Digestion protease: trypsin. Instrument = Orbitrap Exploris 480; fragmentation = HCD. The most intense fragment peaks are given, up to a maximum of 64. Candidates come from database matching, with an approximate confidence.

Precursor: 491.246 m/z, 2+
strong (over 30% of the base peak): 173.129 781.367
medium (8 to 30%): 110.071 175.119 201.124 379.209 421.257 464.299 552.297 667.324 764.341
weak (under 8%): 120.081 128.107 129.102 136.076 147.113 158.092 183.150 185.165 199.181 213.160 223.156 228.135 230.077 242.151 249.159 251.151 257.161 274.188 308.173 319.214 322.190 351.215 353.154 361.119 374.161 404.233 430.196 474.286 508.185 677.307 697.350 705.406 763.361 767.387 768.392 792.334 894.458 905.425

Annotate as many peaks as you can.
- y1 +R, 175.119
- y2 +V, 274.188
- y3 +F, 421.257
- y4 +M, 552.297
- y5 +D, 667.324
- y6 +N, 781.367
- y7 +L, 894.458
- b2 +SL, 201.124
- b4 +ND, 430.196
- y1-NH3, 158.092
- y2-NH3, 257.161
- y3-NH3, 404.233
- y6-H2O, 763.361
- y6-NH3, 764.341
- a2, 173.129
- internal LN, 228.135
- internal ND, 230.077
- internal NDM, 361.119
- internal NDMF, 508.185
- imm. F, 120.081

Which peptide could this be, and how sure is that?
SLNDMFVR (99%)

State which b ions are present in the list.
b2 and b4.

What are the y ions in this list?
y1, y2, y3, y4, y5, y6 and y7.